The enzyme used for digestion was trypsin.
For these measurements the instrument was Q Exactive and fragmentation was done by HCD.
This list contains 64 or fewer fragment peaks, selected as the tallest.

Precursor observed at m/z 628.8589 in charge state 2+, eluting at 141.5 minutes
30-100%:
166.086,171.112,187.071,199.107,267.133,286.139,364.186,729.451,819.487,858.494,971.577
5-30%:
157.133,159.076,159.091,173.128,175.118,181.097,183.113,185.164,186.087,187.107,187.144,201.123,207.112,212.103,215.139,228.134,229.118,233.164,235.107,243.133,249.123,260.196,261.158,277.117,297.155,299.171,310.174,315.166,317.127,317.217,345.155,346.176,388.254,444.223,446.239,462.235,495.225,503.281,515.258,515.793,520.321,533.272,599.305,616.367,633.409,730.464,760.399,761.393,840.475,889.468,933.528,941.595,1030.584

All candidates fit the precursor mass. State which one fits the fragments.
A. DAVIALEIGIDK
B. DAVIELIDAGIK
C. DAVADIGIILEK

Result: B, DAVIELIDAGIK. Series b and y, matched ions: 4 for A, 10 for B and 3 for C.

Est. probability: 99%
Matched peaks: 260.196 y2, 317.217 y3, 388.254 y4, 503.281 y5, 616.367 y6, 729.451 y7, 858.494 y8, 971.577 y9, 187.071 b2, 286.139 b3, 840.475 y8-H2O, 159.076 a2